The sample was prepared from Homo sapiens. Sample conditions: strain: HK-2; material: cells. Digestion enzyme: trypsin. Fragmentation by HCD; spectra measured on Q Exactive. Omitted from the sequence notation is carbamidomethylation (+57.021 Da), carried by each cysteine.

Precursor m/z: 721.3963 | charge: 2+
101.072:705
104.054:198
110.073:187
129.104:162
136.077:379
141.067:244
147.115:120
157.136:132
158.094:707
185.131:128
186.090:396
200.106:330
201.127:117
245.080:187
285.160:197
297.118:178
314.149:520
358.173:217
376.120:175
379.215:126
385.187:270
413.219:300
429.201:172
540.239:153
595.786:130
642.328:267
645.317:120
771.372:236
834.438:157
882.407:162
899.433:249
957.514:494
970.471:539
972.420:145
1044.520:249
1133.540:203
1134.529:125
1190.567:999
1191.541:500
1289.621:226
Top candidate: IGNLSPAVTADDLR
Probability: 50%
Observed mass: 1440.778 Da
Annotation:
y9: 957.51
y10: 1044.52
b3: 285.16
y1-NH3: 158.09